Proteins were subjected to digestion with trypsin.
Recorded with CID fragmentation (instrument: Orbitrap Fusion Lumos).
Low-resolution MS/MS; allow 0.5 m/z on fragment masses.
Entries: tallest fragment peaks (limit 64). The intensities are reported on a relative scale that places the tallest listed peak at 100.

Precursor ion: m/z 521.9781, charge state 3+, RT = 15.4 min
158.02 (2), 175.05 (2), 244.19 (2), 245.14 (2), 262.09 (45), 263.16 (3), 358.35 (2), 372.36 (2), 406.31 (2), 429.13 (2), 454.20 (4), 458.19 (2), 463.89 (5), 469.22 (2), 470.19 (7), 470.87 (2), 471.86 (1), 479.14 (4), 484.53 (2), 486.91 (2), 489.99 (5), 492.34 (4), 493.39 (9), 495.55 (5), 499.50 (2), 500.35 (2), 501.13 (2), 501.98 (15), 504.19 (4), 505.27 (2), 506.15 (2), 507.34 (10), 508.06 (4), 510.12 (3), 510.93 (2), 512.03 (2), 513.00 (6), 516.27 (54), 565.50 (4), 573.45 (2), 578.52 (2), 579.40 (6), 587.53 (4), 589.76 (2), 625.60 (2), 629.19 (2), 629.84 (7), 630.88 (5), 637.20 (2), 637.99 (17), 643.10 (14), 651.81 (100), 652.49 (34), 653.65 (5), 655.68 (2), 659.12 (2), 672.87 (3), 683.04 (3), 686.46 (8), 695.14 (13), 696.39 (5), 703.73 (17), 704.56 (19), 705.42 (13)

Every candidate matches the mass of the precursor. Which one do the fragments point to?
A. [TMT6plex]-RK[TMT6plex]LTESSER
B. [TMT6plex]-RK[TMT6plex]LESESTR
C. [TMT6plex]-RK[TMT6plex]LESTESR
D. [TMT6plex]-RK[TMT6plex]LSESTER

Candidate C, [TMT6plex]-RK[TMT6plex]LESTESR. Ion matches (b and y): 8 for A, 8 for B, 11 for C and 8 for D.

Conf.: almost certain, 99%
Peak assignments: 175.05 (y1) | 245.14 (y2-NH3) | 262.09 (y2) | 492.34 (y4) | 493.39 (b4^2+) | 516.27 (precursor-H2O^3+) | 579.40 (y5) | 587.53 (b6^2+) | 643.10 (b7-H2O^2+) | 651.81 (b7^2+) | 686.46 (b8-H2O^2+)